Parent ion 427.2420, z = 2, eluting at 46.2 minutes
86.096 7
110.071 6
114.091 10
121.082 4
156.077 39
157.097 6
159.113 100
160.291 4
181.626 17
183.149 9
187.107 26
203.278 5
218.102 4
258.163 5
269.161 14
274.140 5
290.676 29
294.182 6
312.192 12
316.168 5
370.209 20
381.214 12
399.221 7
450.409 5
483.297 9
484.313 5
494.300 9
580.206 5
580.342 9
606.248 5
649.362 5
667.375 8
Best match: SVSPITLH
Chance of being right: 99%
Monoisotopic mass: 852.4705 Da
Explained intensity: 73%
Cleavages seen: 6 of 7
Measured neutral mass: 852.469 Da
Cleavage: one end was not made by the enzyme
Residues the ladder does not order: S1-V2
Fragment matches: a2 at 159.113, y1 at 156.077, y5(2+) at 290.676, b2 at 187.107, y3 at 370.209, y2 at 269.161, int(PIT) at 312.192, y4 at 483.297, y5 at 580.342, y6 at 667.375, int(SPIT) at 399.221, imm L/I at 86.096, int(PIT-18) at 294.182, imm H at 110.071, b3 at 274.140, y6-18 at 649.362

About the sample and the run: Sample organism: Arabidopsis thaliana. Conditions of this sample: genotype: DCS1 overexpression (YFP tag); treatment: immunoprecipitation bait DCS1 (YFP tag). For digestion, trypsin was used. Fragmentation by HCD; spectra measured on Orbitrap Fusion.